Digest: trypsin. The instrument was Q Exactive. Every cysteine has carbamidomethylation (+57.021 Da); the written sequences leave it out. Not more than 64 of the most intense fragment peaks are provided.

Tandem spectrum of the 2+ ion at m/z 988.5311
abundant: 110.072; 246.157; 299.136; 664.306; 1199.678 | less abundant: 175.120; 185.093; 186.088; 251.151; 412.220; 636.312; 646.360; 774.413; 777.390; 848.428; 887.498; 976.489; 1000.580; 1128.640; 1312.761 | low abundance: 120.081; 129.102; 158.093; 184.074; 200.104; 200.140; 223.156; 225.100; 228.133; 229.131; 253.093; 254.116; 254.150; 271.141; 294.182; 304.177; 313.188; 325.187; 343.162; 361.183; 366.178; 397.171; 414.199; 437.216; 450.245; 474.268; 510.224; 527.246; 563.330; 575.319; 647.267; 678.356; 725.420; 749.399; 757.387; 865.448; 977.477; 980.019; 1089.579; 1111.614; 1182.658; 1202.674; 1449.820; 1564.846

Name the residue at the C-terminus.
R (arginine).

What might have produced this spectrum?
(ac)-AANLDHLAQLLQATLDAR
ID confidence: near certain
Also possible: -

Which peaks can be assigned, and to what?
m/z 110.072: Imm-H
m/z 158.093: y1-NH3
m/z 175.120: y1
m/z 185.093: b2
m/z 186.088: int. AN
m/z 200.104: int. AQ
m/z 200.140: int. NL-CO
m/z 223.156: int. HL-CO
m/z 225.100: int. DH-CO
m/z 228.133: int. NL
m/z 229.131: y2-NH3
m/z 246.157: y2
m/z 251.151: int. HL
m/z 253.093: int. DH
m/z 271.141: a3
m/z 299.136: b3
m/z 313.188: int. LAQ
m/z 343.162: int. NLD
m/z 361.183: y3
m/z 366.178: int. LDH
m/z 412.220: b4
m/z 414.199: int. ANLD
m/z 437.216: int. DHLA
m/z 450.245: int. HLAQ
m/z 474.268: y4
m/z 510.224: b5-NH3
m/z 527.246: b5
m/z 575.319: y5
m/z 636.312: a6
m/z 646.360: y6
m/z 664.306: b6
m/z 725.420: y13^2
m/z 749.399: a7
m/z 757.387: y7-NH3
m/z 774.413: y7
m/z 777.390: b7
m/z 848.428: b8
m/z 887.498: y8
m/z 976.489: b9
m/z 980.019: prec-NH3^2
m/z 1000.580: y9
m/z 1089.579: b10
m/z 1111.614: y10-NH3
m/z 1128.640: y10
m/z 1182.658: y11-NH3
m/z 1199.678: y11
m/z 1312.761: y12
m/z 1449.820: y13
m/z 1564.846: y14

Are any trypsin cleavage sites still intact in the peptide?
No missed sites.

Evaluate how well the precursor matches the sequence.
Referenced to the computed m/z of 988.5316, the error is -0.5 ppm.